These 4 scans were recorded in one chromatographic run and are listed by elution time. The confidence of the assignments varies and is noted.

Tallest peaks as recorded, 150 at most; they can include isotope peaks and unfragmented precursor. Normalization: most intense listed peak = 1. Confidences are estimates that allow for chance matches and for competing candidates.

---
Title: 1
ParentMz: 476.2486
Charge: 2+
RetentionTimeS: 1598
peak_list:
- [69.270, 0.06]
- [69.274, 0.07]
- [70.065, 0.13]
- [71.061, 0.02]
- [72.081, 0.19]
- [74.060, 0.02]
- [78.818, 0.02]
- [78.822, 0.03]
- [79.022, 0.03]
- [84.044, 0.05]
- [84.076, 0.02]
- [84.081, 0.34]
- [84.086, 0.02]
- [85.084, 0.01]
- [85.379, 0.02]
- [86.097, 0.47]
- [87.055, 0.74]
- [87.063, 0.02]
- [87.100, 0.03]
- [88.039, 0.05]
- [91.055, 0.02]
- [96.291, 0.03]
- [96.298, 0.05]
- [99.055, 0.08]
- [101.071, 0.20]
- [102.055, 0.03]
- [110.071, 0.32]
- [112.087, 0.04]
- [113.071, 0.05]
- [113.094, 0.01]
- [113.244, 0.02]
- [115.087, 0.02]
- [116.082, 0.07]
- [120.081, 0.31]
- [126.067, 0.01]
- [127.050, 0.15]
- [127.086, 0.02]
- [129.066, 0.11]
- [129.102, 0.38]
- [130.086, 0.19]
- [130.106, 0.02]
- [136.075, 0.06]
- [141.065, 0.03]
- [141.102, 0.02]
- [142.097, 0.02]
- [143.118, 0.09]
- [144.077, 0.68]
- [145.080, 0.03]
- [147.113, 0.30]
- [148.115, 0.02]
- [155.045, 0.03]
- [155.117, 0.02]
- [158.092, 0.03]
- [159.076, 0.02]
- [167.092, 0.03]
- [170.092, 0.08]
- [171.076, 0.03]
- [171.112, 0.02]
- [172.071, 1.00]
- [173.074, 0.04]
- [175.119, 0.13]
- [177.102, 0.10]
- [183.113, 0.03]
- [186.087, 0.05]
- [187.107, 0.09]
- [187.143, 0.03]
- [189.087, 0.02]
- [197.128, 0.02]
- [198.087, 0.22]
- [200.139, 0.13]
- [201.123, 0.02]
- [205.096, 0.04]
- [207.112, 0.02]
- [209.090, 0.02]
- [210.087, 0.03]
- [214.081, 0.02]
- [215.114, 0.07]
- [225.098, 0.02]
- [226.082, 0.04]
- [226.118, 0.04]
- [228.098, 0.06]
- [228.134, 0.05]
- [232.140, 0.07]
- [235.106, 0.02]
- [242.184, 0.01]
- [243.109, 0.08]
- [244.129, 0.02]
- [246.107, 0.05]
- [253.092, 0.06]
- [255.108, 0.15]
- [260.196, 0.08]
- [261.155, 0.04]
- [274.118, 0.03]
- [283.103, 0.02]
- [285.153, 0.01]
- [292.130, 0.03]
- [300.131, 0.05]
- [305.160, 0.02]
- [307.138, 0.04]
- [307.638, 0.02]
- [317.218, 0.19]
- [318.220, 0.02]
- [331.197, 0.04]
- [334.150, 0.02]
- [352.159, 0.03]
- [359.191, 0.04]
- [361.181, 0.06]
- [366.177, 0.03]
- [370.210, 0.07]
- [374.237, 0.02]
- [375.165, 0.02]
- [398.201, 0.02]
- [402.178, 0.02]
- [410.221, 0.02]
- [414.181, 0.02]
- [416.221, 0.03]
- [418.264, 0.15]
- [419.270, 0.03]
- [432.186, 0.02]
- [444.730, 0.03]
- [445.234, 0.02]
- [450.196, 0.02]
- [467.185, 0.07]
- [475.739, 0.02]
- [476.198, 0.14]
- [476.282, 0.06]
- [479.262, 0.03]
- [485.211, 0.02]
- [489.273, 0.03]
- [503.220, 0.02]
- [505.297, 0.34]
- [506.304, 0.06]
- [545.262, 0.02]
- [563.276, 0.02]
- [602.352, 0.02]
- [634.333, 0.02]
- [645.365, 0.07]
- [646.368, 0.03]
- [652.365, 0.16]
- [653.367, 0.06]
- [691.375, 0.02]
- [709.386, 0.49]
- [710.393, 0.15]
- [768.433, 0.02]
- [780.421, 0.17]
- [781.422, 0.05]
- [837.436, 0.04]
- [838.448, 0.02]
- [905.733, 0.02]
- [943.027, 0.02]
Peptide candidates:
* [Carbamidomethyl]-GGAGFSTGLK, probability 0.65
* another sequence or form, probability 0.35
Assignments: 74.060 -> T immonium | 84.081 -> K-17 immonium | 85.084 -> K-17 immonium iso1 | 86.097 -> L/I immonium | 87.055 -> a1 | 87.100 -> L/I immonium iso1 | 101.071 -> GA-28 internal | 120.081 -> F immonium | 129.066 -> GA internal | 129.102 -> y1-18 | 130.086 -> y1-17 | 130.106 -> y1-18 iso1 | 141.065 -> TG-18 internal | 143.118 -> GL-28 internal | 144.077 -> a2 | 145.080 -> a2 iso1 | 147.113 -> y1 | 148.115 -> y1 iso1 | 159.076 -> TG internal | 171.076 -> ST-18 internal | 171.112 -> GL internal | 172.071 -> b2 | 173.074 -> b2 iso1 | 177.102 -> GF-28 internal | 186.087 -> GAG internal | 189.087 -> ST internal | 205.096 -> GF internal | 207.112 -> FS-28 internal | 215.114 -> a3 | 225.098 -> b3-18 | 228.098 -> STG-18 internal | 235.106 -> FS internal | 242.184 -> y2-18 | 243.109 -> b3 | 246.107 -> STG internal | 260.196 -> y2 | 274.118 -> GFS-18 internal | 292.130 -> GFS internal | 300.131 -> b4 | 317.218 -> y3 | 318.220 -> y3 iso1 | 359.191 -> STGL internal | 410.221 -> y9-18^2 | 418.264 -> y4 | 419.270 -> y4 iso1 | 505.297 -> y5 | 506.304 -> y5 iso1 | 652.365 -> y6 | 653.367 -> y6 iso1 | 691.375 -> y7-18 | 709.386 -> y7 | 710.393 -> y7 iso1 | 780.421 -> y8 | 781.422 -> y8 iso1

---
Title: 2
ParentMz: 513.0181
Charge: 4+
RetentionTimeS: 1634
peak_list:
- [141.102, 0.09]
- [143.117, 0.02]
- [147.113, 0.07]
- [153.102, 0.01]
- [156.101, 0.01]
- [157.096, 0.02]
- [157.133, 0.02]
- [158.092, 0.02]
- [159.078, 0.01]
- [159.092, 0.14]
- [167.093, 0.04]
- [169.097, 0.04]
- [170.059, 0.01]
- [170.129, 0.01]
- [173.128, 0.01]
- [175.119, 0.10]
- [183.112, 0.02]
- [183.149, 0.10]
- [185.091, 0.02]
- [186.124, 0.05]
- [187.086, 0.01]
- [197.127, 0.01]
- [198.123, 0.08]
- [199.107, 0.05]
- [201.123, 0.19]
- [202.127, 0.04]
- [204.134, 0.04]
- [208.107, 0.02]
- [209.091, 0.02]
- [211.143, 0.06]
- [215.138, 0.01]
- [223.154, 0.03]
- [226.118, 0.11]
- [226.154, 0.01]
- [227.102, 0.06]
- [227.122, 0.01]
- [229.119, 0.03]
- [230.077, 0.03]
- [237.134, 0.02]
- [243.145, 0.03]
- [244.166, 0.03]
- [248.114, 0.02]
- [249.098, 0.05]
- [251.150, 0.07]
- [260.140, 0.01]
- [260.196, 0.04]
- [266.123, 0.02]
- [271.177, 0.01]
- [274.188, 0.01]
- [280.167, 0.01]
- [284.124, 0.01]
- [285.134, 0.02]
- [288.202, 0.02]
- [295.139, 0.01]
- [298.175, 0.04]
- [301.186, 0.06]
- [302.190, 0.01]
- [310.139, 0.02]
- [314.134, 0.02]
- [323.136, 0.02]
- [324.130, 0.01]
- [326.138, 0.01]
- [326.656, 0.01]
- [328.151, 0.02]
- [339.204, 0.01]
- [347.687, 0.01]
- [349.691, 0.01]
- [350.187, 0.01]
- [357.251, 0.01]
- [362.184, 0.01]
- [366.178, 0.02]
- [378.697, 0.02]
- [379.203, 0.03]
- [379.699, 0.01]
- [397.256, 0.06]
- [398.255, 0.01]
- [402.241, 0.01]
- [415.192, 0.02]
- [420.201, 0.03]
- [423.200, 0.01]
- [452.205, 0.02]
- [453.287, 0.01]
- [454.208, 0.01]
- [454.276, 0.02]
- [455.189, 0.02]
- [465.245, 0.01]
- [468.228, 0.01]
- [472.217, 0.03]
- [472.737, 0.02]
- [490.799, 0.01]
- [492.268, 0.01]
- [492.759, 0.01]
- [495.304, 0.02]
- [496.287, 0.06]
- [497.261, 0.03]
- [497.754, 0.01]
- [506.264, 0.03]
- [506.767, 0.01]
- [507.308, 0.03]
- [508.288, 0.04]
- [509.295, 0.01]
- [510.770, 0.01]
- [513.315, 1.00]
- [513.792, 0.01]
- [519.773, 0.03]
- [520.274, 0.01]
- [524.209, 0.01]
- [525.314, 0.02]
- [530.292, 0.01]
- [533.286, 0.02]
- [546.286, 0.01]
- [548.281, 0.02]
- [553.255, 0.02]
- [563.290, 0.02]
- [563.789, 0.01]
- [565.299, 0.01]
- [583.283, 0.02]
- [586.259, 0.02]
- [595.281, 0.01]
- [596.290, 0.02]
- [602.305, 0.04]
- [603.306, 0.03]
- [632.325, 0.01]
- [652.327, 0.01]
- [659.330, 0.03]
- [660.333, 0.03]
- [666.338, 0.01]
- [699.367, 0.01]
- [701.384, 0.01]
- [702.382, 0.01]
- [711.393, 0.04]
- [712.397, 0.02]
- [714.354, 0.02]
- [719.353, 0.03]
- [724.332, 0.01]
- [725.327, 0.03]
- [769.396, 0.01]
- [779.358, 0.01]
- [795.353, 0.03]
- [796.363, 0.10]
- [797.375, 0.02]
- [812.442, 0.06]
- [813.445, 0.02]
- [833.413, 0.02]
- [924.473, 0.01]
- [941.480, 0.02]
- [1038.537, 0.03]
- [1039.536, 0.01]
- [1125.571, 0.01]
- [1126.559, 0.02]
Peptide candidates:
* [Carbamidomethyl]-GKNDNKPLSPETWQHLK, probability 0.50
* GK[Carbamidomethyl]NDNKPLSPETWQHLK, probability 0.10
* GKND[Carbamidomethyl]NKPLSPETWQHLK, probability 0.05
* another sequence or form, probability 0.35
Assignments (first sequence): 147.113 -> y1 | 159.092 -> W immonium | 226.118 -> b2-17 | 227.122 -> b2-17 iso1 | 243.145 -> b2 | 260.196 -> y2 | 280.167 -> PLS-18 internal | 298.175 -> PLS internal | 310.139 -> PET-18 internal | 314.134 -> SPE internal | 328.151 -> PET internal | 347.687 -> y5-17^2 | 397.256 -> y3 | 398.255 -> y3 iso1 | 452.205 -> WQH internal | 454.208 -> b4-18 | 455.189 -> b4-17 | 472.217 -> b4 | 497.261 -> b9-18^2 | 497.754 -> b9-17^2 | 506.264 -> b9^2 | 506.767 -> b9^2 iso1 | 507.308 -> y4-18 | 508.288 -> y4-17 | 509.295 -> y4-17 iso1 | 510.770 -> y8-18^2 | 519.773 -> y8^2 | 520.274 -> y8^2 iso1 | 525.314 -> y4 | 553.255 -> TWQH internal | 563.290 -> y9^2 | 563.789 -> y9^2 iso1 | 586.259 -> b5 | 711.393 -> y5 | 712.397 -> y5 iso1 | 714.354 -> b6 | 812.442 -> y6 | 813.445 -> y6 iso1 | 941.480 -> y7 | 1038.537 -> y8 | 1039.536 -> y8 iso1 | 1125.571 -> y9

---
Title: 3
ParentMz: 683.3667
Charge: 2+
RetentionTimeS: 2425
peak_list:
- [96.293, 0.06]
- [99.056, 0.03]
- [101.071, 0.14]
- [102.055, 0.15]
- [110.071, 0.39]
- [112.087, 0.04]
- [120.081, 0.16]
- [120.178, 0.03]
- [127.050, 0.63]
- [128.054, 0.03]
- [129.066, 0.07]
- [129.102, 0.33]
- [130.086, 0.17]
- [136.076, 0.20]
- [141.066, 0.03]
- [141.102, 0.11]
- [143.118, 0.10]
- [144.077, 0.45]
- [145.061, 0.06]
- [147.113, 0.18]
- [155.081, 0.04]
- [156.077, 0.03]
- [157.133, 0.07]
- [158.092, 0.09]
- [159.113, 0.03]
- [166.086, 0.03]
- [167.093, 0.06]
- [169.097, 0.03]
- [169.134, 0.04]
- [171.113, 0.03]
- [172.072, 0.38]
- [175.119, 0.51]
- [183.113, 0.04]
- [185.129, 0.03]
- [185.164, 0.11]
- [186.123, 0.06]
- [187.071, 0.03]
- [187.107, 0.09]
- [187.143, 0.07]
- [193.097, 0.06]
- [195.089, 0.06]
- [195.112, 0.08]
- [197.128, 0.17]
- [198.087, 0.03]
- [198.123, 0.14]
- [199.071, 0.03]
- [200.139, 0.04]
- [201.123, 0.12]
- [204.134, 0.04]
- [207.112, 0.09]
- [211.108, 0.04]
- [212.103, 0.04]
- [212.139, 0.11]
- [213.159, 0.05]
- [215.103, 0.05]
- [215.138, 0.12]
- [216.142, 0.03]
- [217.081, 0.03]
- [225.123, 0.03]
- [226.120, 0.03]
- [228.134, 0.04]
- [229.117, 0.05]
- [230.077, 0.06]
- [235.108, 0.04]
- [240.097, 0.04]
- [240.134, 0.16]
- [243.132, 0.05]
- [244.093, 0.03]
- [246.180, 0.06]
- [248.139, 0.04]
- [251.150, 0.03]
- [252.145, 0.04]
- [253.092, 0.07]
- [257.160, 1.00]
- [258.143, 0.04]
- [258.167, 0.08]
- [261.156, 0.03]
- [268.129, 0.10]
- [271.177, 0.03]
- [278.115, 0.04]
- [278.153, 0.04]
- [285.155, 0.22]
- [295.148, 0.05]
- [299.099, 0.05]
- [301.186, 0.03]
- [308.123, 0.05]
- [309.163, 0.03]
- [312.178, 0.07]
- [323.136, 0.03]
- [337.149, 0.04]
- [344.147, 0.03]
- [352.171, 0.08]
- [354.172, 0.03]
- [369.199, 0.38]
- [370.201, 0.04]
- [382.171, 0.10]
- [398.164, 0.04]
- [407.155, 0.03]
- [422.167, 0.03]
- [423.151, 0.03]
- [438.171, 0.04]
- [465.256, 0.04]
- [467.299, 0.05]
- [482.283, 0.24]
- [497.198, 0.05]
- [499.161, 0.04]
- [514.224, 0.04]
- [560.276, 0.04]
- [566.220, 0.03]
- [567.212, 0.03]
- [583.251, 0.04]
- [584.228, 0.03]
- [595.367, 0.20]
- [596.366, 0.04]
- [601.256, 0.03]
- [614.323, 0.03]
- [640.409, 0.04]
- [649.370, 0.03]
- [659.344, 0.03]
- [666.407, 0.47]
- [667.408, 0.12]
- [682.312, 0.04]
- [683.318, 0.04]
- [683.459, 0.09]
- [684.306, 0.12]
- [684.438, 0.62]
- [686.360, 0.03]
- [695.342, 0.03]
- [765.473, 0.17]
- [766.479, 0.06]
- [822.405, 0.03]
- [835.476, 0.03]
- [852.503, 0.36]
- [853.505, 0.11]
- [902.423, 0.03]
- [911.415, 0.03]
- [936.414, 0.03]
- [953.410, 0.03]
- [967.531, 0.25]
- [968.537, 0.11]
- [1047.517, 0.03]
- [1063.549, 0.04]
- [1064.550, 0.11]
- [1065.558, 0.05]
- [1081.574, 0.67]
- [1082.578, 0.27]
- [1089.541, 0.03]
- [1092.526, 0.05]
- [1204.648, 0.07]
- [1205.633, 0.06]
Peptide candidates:
* [Carbamidomethyl]-NLNDSVALIGHR, probability 0.75
* another sequence or form, probability 0.25
Assignments: 110.071 -> H immonium | 112.087 -> R-17 immonium | 143.118 -> VA-28 internal | 144.077 -> a1 | 157.133 -> AL-28 internal | 158.092 -> y1-17 | 159.113 -> SV-28 internal | 167.093 -> GH-28 internal | 169.097 -> SV-18 internal | 171.113 -> VA internal | 172.072 -> b1 | 175.119 -> y1 | 185.129 -> AL internal | 187.107 -> SV internal | 195.089 -> GH internal | 200.139 -> LN-28 internal | 228.134 -> LN internal | 230.077 -> ND internal | 240.134 -> SVA-18 internal | 257.160 -> a2 | 258.143 -> SVA internal | 268.129 -> b2-17 | 285.155 -> b2 | 295.148 -> y2-17 | 312.178 -> y2 | 352.171 -> y3-17 | 369.199 -> y3 | 370.201 -> y3 iso1 | 382.171 -> b3-17 | 465.256 -> y4-17 | 482.283 -> y4 | 497.198 -> b4-17 | 514.224 -> b4 | 583.251 -> b5-18 | 584.228 -> b5-17 | 595.367 -> y5 | 596.366 -> y5 iso1 | 601.256 -> b5 | 666.407 -> y6 | 667.408 -> y6 iso1 | 765.473 -> y7 | 766.479 -> y7 iso1 | 835.476 -> y8-17 | 852.503 -> y8 | 853.505 -> y8 iso1 | 967.531 -> y9 | 968.537 -> y9 iso1 | 1064.550 -> y10-17 | 1065.558 -> y10-17 iso1 | 1081.574 -> y10 | 1082.578 -> y10 iso1

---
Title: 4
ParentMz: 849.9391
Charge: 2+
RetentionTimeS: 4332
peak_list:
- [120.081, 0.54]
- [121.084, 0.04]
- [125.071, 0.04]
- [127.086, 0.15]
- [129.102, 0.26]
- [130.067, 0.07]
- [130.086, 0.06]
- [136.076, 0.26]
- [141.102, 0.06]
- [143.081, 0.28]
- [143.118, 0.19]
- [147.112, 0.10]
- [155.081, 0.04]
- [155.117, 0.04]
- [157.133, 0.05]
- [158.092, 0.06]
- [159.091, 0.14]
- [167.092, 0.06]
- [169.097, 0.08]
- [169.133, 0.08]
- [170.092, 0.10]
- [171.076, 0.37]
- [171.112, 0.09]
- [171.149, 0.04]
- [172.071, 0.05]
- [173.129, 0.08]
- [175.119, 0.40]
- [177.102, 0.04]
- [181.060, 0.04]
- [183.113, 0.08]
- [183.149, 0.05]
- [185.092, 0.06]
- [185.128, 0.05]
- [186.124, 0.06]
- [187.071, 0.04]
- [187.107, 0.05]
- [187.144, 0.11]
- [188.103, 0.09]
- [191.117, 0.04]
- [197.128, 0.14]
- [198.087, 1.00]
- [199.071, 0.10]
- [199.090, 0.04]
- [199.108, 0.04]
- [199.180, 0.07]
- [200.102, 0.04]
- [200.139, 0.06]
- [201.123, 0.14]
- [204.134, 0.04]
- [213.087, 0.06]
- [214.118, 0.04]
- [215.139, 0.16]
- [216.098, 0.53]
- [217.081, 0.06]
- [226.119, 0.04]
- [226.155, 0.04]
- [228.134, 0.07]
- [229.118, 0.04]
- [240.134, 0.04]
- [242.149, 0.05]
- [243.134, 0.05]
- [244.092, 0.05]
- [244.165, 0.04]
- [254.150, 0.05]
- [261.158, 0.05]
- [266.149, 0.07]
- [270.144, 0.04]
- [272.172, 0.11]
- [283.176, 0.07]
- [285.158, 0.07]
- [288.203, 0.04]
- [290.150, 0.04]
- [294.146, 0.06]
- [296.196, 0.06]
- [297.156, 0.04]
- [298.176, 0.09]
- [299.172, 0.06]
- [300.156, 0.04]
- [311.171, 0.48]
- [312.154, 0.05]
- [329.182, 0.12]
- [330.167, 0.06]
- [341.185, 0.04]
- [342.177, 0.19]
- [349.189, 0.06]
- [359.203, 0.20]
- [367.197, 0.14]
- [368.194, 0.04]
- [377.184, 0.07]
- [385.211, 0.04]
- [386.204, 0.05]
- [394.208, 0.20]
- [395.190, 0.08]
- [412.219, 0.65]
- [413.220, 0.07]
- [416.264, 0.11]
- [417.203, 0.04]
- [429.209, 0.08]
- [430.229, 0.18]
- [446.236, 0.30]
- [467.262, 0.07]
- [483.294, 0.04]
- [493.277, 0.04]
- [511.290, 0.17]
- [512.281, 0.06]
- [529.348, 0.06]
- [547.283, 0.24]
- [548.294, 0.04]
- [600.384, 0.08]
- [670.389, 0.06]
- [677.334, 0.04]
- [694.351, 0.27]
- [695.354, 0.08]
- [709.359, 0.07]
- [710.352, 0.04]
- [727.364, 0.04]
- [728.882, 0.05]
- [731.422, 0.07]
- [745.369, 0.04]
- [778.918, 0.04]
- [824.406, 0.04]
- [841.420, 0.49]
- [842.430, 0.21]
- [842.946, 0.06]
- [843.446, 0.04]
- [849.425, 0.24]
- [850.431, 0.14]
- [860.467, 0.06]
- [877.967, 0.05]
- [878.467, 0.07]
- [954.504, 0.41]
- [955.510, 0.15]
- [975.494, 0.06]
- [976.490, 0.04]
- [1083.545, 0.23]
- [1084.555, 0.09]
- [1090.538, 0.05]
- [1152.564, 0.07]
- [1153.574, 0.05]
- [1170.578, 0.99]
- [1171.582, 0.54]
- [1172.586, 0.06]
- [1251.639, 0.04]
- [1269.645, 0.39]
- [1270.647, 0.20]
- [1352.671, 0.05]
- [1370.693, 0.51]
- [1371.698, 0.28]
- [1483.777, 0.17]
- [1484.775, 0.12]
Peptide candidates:
* [Carbamidomethyl]-GTLTVSEIFFTSPSR, probability 0.75
* another sequence or form, probability 0.25
Assignments: 120.081 -> F immonium | 121.084 -> F immonium iso1 | 158.092 -> y1-17 | 169.097 -> VS-18 internal | 173.129 -> TV-28 internal | 175.119 -> y1 | 183.113 -> TV-18 internal | 185.092 -> SP internal | 187.107 -> VS internal | 187.144 -> TL-28 internal | 188.103 -> a2 | 197.128 -> TL-18 internal | 198.087 -> b2-18 | 199.071 -> SE-18 internal | 199.090 -> b2-18 iso1 | 201.123 -> TV internal | 215.139 -> TL internal | 216.098 -> b2 | 217.081 -> SE internal | 243.134 -> EI internal | 261.158 -> IF internal | 311.171 -> b3-18 | 312.154 -> SEI-18 internal | 329.182 -> b3 | 330.167 -> SEI internal | 342.177 -> y3-17 | 359.203 -> y3 | 412.219 -> b4-18 | 413.220 -> b4-18 iso1 | 429.209 -> y4-17 | 430.229 -> b4 | 446.236 -> y4 | 511.290 -> b5-18 | 547.283 -> y5 | 694.351 -> y6 | 695.354 -> y6 iso1 | 727.364 -> b7-18 | 745.369 -> b7 | 841.420 -> y7 | 842.430 -> y7 iso1 | 954.504 -> y8 | 955.510 -> y8 iso1 | 1083.545 -> y9 | 1084.555 -> y9 iso1 | 1152.564 -> y10-18 | 1153.574 -> y10-18 iso1 | 1170.578 -> y10 | 1171.582 -> y10 iso1 | 1172.586 -> y10 iso2 | 1251.639 -> y11-18 | 1269.645 -> y11 | 1270.647 -> y11 iso1 | 1352.671 -> y12-18 | 1370.693 -> y12 | 1371.698 -> y12 iso1 | 1483.777 -> y13 | 1484.775 -> y13 iso1

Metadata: The sample analysed here came from Escherichia coli. Digest: trypsin. Setup: Q Exactive, HCD.